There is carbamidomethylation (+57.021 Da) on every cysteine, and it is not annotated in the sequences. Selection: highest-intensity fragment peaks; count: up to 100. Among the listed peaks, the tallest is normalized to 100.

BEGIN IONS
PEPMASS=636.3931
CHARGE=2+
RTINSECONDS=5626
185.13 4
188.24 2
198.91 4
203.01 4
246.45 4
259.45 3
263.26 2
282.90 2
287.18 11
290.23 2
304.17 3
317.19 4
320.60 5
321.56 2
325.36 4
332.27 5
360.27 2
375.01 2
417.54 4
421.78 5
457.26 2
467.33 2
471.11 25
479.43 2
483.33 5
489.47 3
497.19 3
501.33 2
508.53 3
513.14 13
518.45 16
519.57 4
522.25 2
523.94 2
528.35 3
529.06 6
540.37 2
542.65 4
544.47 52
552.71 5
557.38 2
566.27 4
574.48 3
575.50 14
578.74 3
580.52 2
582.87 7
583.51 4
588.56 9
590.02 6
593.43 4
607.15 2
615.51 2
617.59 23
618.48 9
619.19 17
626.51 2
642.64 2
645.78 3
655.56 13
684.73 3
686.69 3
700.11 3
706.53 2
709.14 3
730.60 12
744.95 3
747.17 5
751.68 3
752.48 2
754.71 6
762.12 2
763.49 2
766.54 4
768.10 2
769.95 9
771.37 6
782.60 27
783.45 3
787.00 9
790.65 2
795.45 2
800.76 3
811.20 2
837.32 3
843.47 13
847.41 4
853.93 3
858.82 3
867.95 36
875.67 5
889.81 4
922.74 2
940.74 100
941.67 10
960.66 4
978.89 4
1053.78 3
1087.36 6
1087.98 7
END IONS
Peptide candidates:
  ALFPLLVTIER, very high, 99%
Elemental formula: C61H102N14O15 | Mass error: +5.3 ppm | Explained intensity: 45% | Cleavages seen: 7 of 10 | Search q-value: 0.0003 | Measured neutral mass: 1270.772 Da | Residues whose order the peaks leave open: A1-L2, I9-R11
Fragment assignments: y(3)+ 417.54, y(4)+ 518.45, y(5)+ 617.59, y(6)+ 730.60, y(7)+ 843.47, y(8)+ 940.74, y(8)++ 471.11, y(9)++ 544.47, b(2)+ 185.13, b(3)+ 332.27, b(6)+ 655.56, b(7)+ 754.71, y(2)-NH3+ 287.18, y(8)-H2O+ 922.74, y(4)+ 13C 519.57, y(5)+ 13C 618.48, y(8)+ 13C 941.67

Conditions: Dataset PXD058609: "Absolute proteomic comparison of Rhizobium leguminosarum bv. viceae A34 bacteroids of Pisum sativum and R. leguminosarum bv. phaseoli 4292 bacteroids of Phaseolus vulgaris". The sample: material: root nodule bacteroids. Cleavage enzyme: trypsin. Fragmentation by CID; spectra measured on LTQ Orbitrap. MS2 resolution: low (0.5 m/z tolerance).